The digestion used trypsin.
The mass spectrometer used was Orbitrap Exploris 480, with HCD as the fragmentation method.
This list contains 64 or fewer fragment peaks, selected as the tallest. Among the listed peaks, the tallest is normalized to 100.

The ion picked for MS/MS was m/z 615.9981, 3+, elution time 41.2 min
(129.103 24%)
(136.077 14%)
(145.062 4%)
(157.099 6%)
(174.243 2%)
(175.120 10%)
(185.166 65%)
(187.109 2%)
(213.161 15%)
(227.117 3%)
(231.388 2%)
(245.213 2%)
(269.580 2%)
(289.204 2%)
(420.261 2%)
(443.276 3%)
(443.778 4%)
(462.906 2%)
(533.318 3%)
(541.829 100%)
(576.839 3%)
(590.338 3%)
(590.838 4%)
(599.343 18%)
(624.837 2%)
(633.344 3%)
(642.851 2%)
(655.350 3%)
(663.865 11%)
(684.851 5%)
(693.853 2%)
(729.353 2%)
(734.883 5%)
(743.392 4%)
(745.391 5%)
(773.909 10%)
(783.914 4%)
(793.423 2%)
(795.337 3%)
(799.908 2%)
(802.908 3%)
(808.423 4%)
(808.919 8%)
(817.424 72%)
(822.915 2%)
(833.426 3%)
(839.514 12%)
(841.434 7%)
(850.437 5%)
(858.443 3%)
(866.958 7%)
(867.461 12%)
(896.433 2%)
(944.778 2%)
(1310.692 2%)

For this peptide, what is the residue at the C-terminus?
R (arginine).

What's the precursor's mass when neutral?
Neutral mass = 3 × (m/z − 1.00728) = 1844.972 Da.

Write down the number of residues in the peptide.
It has 16 residues.

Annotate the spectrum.
mz,ion
175.120,y1 +R
839.514,y7
420.261,y7++
541.829,y9++ +SR
599.343,y10++ +N(deam)
663.865,y11++ +E
745.391,y12++ +Y
773.909,y13++ +G
817.424,y14++ +S
866.958,y15++ +V
213.161,b2 +LV
533.318,y9-NH3++
590.338,y10-H2O++
655.350,y11-NH3++
808.423,y14-H2O++
858.443,y15-NH3++
185.166,a2
145.062,internal SG
187.109,internal VS
136.077,Y immonium
590.838,y10-H2O++ 13C
808.919,y14-H2O++ 13C
867.461,y15++ 13C

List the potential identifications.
{"LVSGYEN(deam)SRPININLR": "99%"}